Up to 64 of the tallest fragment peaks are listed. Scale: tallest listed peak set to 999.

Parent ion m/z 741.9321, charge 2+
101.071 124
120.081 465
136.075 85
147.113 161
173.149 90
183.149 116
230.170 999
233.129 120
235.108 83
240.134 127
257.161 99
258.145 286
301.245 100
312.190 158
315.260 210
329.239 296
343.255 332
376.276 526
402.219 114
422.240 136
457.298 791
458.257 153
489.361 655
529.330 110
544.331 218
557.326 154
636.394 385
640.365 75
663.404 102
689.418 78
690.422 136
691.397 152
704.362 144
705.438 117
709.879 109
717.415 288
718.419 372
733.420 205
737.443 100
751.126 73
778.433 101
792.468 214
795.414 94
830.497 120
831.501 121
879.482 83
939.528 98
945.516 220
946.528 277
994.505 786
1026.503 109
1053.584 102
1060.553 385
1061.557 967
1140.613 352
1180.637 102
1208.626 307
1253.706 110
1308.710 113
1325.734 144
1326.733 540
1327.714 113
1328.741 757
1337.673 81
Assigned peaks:
230.170 → tag ion
994.505 → b7
489.361 → y2
376.276 → y1
120.081 → Imm-F
1140.613 → y8
343.255 → b1
544.331 → b3
792.468 → y5
315.260 → a1
733.420 → prec-NH3++
691.397 → b4
705.438 → y4
1053.584 → y7
663.404 → a4
778.433 → b5
879.482 → b6
First choice: [+229.1629]-ISNFSTDIK[+229.1629]
Estimated probability: 0.99
Modified residues: a TMT 6/10/11-plex tag on the N-terminus and a TMT 6/10/11-plex tag on K9
Monoisotopic mass: 1481.8495 Da
Precursor error: +0.1 ppm
Matched intensity: 37%
Bond coverage: 8 of 8
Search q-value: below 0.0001
Source protein: Lymphocyte cytosolic protein 1 (LCP1, A0ABI7ZKA3)
Precursor neutral mass: 1481.850 Da
Order taken from the database: none

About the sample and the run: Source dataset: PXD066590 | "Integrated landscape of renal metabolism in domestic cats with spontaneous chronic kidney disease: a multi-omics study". The sample derives from Felis catus. Digestion enzyme: trypsin. Run on Orbitrap Fusion Lumos.